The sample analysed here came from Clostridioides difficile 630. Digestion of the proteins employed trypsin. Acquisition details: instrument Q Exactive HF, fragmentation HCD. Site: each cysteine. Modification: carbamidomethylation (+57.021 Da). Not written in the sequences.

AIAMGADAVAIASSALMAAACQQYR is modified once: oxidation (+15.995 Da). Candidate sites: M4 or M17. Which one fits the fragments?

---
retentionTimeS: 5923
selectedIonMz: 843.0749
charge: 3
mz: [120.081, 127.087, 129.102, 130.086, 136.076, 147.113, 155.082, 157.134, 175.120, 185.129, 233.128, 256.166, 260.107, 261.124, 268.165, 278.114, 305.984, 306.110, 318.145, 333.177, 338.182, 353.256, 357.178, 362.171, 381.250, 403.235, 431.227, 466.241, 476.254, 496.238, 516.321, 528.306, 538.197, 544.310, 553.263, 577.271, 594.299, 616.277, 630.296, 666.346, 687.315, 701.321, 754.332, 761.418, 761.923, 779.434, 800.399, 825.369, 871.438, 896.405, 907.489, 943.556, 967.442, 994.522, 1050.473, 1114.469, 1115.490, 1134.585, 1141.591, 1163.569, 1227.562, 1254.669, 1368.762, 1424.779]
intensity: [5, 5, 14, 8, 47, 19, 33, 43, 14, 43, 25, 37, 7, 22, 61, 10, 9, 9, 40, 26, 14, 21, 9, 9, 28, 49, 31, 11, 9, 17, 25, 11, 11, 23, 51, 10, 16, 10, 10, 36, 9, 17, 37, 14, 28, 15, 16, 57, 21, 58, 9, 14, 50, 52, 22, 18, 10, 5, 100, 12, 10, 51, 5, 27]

M17 is the site: AIAMGADAVAIASSALM[Oxidation]AAACQQYR. It is M17, and not M4, that fits b9 at 800.399, b10 at 871.438 and y9 at 1114.469.

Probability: 99%
Assigned peaks: 175.12: y1; 338.18: y2; 466.24: y3; 594.30: y4; 754.33: y5; 825.37: y6; 896.41: y7; 967.44: y8; 1114.47: y9; 1227.56: y10; 185.13: b2; 256.17: b3; 630.30: b7; 800.40: b9; 871.44: b10; 577.27: y4-NH3; 1050.47: y9-CH4SO; 1163.57: y10-CH4SO; 157.13: a2; 260.11: int(AMG); 357.18: int(ADAV); 136.08: Imm-Y
Probable second peptide in the scan: YPGLIFSQILGYGEK, charge 2, m/z 842.95; its peaks: 147.11: y1; 261.12: b2; 318.15: b3; 333.18: y3; 431.23: b4; 496.24: y4; 544.31: b5; 553.26: y5; 666.35: y6; 779.43: y7; 907.49: y8; 994.52: y9; 1141.59: y10; 1254.67: y11; 1424.78: y13